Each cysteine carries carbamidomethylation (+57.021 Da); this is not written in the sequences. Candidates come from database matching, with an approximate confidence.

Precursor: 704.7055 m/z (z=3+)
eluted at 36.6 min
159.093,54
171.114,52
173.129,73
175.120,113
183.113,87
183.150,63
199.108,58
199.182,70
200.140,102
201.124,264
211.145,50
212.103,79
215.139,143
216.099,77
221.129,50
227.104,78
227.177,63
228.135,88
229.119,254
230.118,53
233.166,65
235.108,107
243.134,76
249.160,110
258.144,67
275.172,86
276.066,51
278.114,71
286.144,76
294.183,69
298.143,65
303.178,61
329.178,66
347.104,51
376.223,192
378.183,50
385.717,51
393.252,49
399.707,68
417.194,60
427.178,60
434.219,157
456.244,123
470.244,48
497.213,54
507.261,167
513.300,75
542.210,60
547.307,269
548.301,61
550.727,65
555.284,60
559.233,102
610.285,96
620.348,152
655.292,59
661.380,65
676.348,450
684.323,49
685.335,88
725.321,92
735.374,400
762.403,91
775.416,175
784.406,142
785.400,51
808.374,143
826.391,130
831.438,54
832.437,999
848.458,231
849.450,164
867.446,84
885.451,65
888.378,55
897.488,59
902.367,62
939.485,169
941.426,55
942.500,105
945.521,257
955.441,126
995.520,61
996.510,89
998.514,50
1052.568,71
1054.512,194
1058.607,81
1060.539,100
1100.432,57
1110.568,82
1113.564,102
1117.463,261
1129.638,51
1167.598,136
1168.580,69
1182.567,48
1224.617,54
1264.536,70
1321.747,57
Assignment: IDPEAEKEAALLGVEIMQR
Probability: 99%
Formula: C91H154N24O31S
Theoretical neutral mass: 2111.0933 Da
Bond coverage: 12 of 18
Stretches of unproven order: I1-D2, P3-E6, K7-A9
Fragment matches:
175.12 → y1
201.12 → a2
229.12 → b2
298.14 → int. PEA
303.18 → y2
417.19 → y3-NH3
434.22 → y3
547.31 → y4
655.29 → b6
676.35 → y5
684.32 → int. PEAEKE
775.42 → y6
831.44 → b16-NH3^2
832.44 → y7
942.50 → y17^2
945.52 → y8
1054.51 → b10
1058.61 → y9
1129.64 → y10
1167.60 → b11
Probable co-eluting peptide: TNSGHIDYNDFLDIMTQK (3+), giving b2 216.10, y2 275.17, y3 376.22, b5 497.21, y4 507.26, y5 620.35, b7 725.32, y6 735.37, y7 848.46, y8 995.52, b10 1117.46

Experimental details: Sample conditions: organism: Plasmodium falciparum; strain: NF54; extract: streptavidin pull-down of biotinylated proteins; method: nanoLC-MS/MS Orbitrap Exploris 480 DDA positive mode. The digestion used trypsin. Fragmented using HCD.